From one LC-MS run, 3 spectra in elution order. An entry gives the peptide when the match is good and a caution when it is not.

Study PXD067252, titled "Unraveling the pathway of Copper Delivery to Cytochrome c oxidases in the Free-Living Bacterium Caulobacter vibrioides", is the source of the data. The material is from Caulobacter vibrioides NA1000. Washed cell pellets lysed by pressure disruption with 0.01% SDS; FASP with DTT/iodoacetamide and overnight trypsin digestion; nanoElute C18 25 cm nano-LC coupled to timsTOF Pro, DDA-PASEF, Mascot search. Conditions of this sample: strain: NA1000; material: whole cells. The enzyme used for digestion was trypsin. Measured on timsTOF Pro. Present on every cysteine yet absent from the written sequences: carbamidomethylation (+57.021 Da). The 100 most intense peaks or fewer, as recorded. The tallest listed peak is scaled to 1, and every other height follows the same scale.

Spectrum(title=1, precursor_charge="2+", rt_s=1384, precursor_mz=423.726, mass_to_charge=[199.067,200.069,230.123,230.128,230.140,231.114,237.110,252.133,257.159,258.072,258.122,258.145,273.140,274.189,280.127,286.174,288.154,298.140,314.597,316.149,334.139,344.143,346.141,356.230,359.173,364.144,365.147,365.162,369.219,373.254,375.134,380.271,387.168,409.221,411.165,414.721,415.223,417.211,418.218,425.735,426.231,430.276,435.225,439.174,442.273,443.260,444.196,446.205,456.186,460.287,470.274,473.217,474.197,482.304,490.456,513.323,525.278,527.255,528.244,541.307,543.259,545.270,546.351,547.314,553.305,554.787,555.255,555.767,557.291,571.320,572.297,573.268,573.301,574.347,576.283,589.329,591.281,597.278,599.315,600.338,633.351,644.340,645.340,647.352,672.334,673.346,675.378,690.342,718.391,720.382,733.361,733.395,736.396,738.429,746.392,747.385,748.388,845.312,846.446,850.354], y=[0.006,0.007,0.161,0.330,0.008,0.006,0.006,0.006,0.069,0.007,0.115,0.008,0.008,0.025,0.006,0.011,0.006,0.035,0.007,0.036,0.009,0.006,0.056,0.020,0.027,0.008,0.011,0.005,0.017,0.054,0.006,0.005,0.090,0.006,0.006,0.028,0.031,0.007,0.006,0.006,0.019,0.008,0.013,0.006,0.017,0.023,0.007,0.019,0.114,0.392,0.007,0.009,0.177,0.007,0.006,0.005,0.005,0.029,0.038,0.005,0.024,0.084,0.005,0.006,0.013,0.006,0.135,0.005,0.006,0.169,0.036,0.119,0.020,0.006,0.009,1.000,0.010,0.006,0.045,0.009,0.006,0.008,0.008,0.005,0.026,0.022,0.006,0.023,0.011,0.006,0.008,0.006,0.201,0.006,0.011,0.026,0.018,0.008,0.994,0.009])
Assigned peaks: -
Assignment: no reliable match

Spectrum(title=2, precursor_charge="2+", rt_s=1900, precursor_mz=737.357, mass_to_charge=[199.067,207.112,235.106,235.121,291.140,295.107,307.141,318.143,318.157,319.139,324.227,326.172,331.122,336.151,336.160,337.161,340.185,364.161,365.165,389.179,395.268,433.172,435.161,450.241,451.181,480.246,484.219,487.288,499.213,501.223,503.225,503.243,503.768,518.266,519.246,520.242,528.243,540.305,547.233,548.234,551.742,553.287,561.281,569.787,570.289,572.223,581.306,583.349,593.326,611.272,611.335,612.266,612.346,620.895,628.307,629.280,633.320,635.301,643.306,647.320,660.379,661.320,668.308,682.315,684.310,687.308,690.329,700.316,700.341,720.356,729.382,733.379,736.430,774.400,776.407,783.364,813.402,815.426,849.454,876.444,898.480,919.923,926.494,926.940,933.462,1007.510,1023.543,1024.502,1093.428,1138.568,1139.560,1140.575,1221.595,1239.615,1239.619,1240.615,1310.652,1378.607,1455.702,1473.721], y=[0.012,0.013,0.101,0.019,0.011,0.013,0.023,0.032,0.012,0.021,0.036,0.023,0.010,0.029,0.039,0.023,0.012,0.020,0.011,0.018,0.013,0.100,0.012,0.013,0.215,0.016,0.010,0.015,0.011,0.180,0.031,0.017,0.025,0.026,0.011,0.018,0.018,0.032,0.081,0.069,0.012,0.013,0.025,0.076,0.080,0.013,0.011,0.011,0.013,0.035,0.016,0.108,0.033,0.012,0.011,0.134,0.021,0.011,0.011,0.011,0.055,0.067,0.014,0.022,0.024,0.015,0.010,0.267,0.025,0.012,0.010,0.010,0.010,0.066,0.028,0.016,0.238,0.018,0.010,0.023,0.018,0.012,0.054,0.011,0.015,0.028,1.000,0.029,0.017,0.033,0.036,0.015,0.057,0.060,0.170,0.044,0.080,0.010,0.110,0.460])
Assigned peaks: [(307.141, "y(2)"), (364.161, "y(3)"), (501.223, "y(4)"), (629.280, "y(5)"), (700.316, "y(6)"), (813.402, "y(7)"), (926.494, "y(8)"), (1023.543, "y(9)"), (1138.568, "y(10)"), (569.787, "y(10)++"), (1239.615, "y(11)"), (1310.652, "y(12)"), (235.106, "b(2)"), (336.151, "b(3)"), (451.181, "b(4)"), (661.320, "b(6)"), (774.400, "b(7)"), (503.768, "y(9)-NH3++"), (561.281, "y(10)-NH3++"), (1221.595, "y(11)-H2O"), (647.320, "y(12)-NH3++"), (318.143, "b(3)-H2O"), (433.172, "b(4)-H2O"), (643.306, "b(6)-H2O"), (207.112, "a(2)"), (633.320, "a(6)"), (1473.721, "precursor"), (324.227, "internal PIL"), (326.172, "internal DPI"), (337.161, "internal AQH"), (660.379, "internal PILAQH"), (365.165, "y(3) isotope"), (570.289, "y(10)++ isotope"), (1240.615, "y(11) isotope")]
Assignment: YATDPILAQHGCK
P(correct): 0.99
Alternatives: none found

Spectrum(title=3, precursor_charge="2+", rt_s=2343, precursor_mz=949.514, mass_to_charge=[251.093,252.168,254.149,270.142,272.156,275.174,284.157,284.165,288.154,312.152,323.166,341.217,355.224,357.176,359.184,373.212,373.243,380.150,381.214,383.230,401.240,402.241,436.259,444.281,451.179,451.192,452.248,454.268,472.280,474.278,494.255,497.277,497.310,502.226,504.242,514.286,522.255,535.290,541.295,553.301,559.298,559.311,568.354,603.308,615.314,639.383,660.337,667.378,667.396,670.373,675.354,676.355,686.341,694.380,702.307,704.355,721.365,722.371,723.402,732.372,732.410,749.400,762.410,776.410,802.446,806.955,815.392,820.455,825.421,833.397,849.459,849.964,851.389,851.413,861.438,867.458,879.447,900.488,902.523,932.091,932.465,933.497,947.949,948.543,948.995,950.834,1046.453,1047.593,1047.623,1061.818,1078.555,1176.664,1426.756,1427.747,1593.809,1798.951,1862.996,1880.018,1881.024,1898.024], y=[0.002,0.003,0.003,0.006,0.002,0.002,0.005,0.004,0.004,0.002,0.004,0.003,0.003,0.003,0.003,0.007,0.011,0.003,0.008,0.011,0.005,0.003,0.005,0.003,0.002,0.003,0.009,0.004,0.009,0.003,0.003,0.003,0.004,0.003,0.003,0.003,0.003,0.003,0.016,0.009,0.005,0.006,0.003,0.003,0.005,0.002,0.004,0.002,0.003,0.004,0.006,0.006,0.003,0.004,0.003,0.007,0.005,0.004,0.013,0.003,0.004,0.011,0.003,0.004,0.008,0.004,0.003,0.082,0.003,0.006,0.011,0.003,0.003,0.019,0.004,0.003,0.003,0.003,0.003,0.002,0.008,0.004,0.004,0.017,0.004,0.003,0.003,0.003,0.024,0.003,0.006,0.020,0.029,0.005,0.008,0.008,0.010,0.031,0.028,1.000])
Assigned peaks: [(381.214, "y(3)"), (452.248, "y(4)"), (553.301, "y(5)"), (723.402, "y(7)"), (820.455, "y(8)"), (1047.623, "y(10)"), (1176.664, "y(11)"), (1426.756, "y(13)"), (749.400, "y(14)++"), (849.459, "y(16)++"), (1798.951, "y(17)"), (288.154, "b(3)"), (401.240, "b(4)"), (472.280, "b(5)"), (559.311, "b(6)"), (851.413, "b(8)"), (535.290, "y(5)-H2O"), (802.446, "y(8)-H2O"), (270.142, "b(3)-H2O"), (383.230, "b(4)-H2O"), (454.268, "b(5)-H2O"), (541.295, "b(6)-H2O"), (704.355, "b(7)-H2O"), (833.397, "b(8)-H2O"), (932.465, "b(9)-H2O"), (867.458, "b(17)-H2O++"), (373.243, "a(4)"), (444.281, "a(5)"), (1898.024, "precursor"), (849.964, "y(16)++ isotope"), (1427.747, "y(13) isotope")]
Assignment: VTSLASYEVKPGLTAYAK
P(correct): 0.90
Alternatives: none found